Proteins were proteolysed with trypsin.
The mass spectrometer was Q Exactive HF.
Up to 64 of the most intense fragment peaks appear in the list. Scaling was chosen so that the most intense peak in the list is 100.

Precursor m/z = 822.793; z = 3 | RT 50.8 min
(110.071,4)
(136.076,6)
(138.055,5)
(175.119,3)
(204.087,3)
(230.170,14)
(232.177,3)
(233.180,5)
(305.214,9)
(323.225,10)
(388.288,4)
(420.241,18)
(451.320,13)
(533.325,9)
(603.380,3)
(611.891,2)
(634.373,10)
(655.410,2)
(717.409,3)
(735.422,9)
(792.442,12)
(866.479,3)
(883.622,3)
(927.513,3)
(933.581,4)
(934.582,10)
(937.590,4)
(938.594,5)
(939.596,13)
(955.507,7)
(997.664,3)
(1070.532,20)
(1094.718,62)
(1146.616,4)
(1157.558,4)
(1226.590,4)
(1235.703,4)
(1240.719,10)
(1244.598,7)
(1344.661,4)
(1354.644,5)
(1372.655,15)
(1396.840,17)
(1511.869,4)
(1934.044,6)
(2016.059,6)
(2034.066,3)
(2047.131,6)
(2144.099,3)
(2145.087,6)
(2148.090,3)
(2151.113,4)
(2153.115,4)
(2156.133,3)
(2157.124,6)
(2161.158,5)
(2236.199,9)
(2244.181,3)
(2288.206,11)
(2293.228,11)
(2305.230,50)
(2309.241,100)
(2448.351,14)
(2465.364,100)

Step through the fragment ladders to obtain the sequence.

Precursor at m/z 822.793 and 3+, hence neutral mass 2465.357 Da.

y ions, from the C-terminus, starting at water plus a proton (19.018):
y1 451.320: +432.302 = K(+304.21)
y2 883.622: +432.302 = K(+304.21)
y3 997.664: +114.042 = N
y4 1094.718: +97.054 = P
y? 1396.840: +302.122 = a gap of unknown composition
y? 1511.869: +115.029 = D
y? 1934.044: +422.175 = a gap of unknown composition
y? 2047.131: +113.087 = L/I
Last y ion to MH+: 419.23 = D with the terminal +304.21

Here is the b series, read from the N-terminus and starting from a proton (1.007):
b1 420.241: +419.234 = D with the terminal +304.21
b2 533.325: +113.084 = L/I
b3 634.373: +101.048 = T
b4 735.422: +101.049 = T
b5 792.442: +57.020 = G
b6 955.507: +163.065 = Y
b7 1070.532: +115.025 = D
b8 1157.558: +87.026 = S
b9 1244.598: +87.040 = S
b10 1372.655: +128.057 = Q
b? 2016.059: +643.404 = a gap of unknown composition
From the end of the b ladder to the whole peptide (MH+, less water): 432.29 = K(+304.21)

Spectrum assigned to [+304.2071]-DITTGYDSSQPNK[+304.2071]K[+304.2071] (calc. 2465.358 Da). Note that the steps do not separate L from I.

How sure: 99%
Fragment matches:
mz,ion
1094.718,y4
1070.532,b7
420.241,b1
1396.840,y7
1372.655,b10
451.320,y1
792.442,b5
634.373,b3
305.214,intact tag
735.422,b4
533.325,b2
1244.598,b9
955.507,b6
136.076,immonium Y
1934.044,y12
2047.131,y13
2016.059,b13
1354.644,b10-H2O
1226.590,b9-H2O
1344.661,a10
1157.558,b8
1511.869,y8
866.479,y10 2+
997.664,y3
883.622,y2
603.380,y5-NH3 2+
927.513,a6
717.409,b4-H2O
655.410,y6 2+
611.891,y5 2+